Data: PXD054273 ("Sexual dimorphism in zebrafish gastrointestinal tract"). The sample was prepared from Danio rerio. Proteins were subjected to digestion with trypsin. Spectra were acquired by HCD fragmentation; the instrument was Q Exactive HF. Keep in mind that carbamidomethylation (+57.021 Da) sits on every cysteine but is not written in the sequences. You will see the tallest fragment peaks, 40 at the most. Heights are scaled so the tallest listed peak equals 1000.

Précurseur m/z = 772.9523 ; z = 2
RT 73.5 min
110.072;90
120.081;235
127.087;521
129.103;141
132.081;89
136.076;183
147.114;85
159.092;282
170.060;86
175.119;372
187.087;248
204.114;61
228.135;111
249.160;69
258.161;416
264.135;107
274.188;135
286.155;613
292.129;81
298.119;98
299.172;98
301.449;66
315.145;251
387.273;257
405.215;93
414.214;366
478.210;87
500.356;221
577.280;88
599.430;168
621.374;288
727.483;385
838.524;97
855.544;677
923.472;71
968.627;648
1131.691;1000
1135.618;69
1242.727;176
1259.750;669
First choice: VWQYLQQVLLVR
Estimated confidence: 0.99
Molecular formula: C74H117N19O17
Calculated mass: 1543.8875 Da
Precursor error: +1.7 ppm
Bond coverage: 10 of 11
Source protein: Venom phosphodiesterase CdcPDE (LOC100536156, A0AC58HZM9)
Position in protein: 710-721
Organism: Danio rerio
Residues whose order the peaks leave open: V1-W2
Fragment ions:
- 1131.69: y9
- 855.54: y7
- 1259.75: y10
- 968.63: y8
- 286.16: b2
- 258.16: a2
- 727.48: y6
- 175.12: y1
- 414.21: b3
- 159.09: imm(W)
- 387.27: y3
- 315.15: internal WQ
- 500.36: y4
- 136.08: imm(Y)
- 1242.73: y10-NH3
- 599.43: y5
- 274.19: y2
- 228.14: internal QV
- 264.14: internal QY-CO
- 838.52: y7-NH3
- 405.22: internal QYL
- 577.28: b4
- 478.21: internal WQY
- 292.13: internal QY